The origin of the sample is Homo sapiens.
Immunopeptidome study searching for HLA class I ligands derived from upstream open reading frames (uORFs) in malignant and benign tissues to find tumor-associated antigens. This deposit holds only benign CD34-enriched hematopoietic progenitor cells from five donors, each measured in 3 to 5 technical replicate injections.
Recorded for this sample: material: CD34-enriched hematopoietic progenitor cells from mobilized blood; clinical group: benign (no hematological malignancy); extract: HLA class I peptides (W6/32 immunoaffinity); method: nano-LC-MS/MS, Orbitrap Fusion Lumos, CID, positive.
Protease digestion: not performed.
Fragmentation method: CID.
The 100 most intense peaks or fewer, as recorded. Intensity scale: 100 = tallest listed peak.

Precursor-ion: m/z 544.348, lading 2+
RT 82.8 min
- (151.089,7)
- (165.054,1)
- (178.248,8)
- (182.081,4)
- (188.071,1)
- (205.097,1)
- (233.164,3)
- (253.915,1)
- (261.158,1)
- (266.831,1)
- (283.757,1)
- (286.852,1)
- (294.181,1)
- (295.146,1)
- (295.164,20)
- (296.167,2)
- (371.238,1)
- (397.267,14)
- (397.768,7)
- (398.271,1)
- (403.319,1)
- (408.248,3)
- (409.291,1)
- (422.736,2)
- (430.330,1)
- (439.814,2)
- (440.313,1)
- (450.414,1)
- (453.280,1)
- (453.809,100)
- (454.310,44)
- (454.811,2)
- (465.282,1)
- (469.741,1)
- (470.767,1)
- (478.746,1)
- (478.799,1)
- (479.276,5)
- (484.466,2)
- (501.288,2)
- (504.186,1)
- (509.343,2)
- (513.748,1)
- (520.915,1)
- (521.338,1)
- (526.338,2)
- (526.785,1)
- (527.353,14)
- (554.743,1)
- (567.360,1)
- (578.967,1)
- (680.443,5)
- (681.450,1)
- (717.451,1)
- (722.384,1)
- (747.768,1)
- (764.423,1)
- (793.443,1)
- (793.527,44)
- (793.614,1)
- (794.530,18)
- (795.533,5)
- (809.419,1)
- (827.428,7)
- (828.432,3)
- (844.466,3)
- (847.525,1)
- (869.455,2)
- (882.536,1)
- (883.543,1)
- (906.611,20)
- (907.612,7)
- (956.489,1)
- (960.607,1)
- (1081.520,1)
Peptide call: RTLPVLLLY, 0.99
Modified residues: none | Formula: C53H90N12O12 | Theoretical neutral mass: 1086.6801 Da | Intensity explained: 76% | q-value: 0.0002 | From protein: Dual E2 ubiquitin-conjugating enzyme/E3 ubiquitin-protein ligase BIRC6 (BIRC6, Q9NR09)
Peaks accounted for:
- b8++, 453.809
- b8++ isotope, 454.310
- b7, 793.527
- b8, 906.611
- y2, 295.164
- b7 isotope, 794.530
- b7++, 397.267
- b7++ isotope, 397.768
- b8 isotope, 907.612
- b6, 680.443
- b7 2nd isotope, 795.533
- y1, 182.081
- y3, 408.248
- y2 isotope, 296.167
- b8++ 2nd isotope, 454.811
- b5, 567.360
- b6 isotope, 681.450
- y6, 717.451
- b3, 371.238
- b7++ 2nd isotope, 398.271